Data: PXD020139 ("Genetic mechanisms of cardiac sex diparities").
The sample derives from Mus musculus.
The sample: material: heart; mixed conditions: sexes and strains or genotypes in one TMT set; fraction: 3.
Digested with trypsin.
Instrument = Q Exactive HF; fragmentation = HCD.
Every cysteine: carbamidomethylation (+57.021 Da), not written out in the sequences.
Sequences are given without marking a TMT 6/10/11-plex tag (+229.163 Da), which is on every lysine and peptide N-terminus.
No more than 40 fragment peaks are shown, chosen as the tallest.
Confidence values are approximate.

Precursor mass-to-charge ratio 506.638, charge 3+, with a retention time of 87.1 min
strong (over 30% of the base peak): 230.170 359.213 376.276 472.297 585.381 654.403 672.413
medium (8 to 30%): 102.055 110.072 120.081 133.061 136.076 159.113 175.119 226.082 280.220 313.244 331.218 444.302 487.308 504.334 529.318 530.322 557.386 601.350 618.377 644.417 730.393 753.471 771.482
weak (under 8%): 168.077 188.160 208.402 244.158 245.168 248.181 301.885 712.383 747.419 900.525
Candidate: ELLSVENQK [confident, 99%]
PTMs: only the fixed ones; Molecular formula: C61[13C]8H118N14[15N]2O21; Organism: Mus musculus; Measured neutral mass: 1516.892 Da
Assigned peaks: 102.055: immonium E; 230.170: cleaved tag; 244.158: y2-NH3^2+; 331.218: a1; 359.213: b1; 376.276: y1; 444.302: a2; 472.297: b2; 487.308: y2-NH3; 504.334: y2; 557.386: a3; 585.381: b3; 601.350: y3-NH3; 618.377: y3; 644.417: a4; 654.403: b4-H2O; 672.413: b4; 730.393: y4-NH3; 747.419: y4; 753.471: b5-H2O; 771.482: b5; 900.525: b6